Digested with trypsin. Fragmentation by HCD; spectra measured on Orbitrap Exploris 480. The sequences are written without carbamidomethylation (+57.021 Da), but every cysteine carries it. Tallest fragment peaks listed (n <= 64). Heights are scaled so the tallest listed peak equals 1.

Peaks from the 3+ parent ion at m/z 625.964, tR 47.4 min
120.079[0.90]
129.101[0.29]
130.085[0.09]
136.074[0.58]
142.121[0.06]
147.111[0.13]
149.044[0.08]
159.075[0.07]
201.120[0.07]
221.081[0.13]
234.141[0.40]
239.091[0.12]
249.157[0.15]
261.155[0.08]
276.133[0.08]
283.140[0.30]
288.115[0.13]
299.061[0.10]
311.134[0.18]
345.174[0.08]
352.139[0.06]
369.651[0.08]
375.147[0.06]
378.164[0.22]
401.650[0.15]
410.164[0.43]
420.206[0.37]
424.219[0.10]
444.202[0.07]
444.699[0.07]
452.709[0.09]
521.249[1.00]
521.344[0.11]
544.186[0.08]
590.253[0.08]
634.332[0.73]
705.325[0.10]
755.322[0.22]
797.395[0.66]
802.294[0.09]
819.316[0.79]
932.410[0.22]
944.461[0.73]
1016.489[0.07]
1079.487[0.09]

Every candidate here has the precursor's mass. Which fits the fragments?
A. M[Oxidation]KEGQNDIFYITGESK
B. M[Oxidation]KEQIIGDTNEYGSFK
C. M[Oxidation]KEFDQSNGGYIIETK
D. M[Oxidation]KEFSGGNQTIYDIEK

The answer is A, M[Oxidation]KEGQNDIFYITGESK.

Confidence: 0.99
Marked peaks: 521.249 -> y5, 120.079 -> imm F, 819.316 -> b7, 944.461 -> y8, 634.332 -> y6, 797.395 -> y7, 136.074 -> imm Y, 410.164 -> b7^2, 234.141 -> y2, 420.206 -> y4, 283.140 -> internal FY-CO, 129.101 -> y1-H2O, 755.322 -> b7-CH4SO, 932.410 -> b8, 311.134 -> internal FY, 401.650 -> b7-NH3^2, 288.115 -> internal TGE, 147.111 -> y1, 424.219 -> internal IFY, 802.294 -> b7-NH3, 130.085 -> y1-NH3, 261.155 -> internal IF, 345.174 -> y3-H2O, 276.133 -> b2, 590.253 -> b5, 159.075 -> internal TG, 375.147 -> internal TGES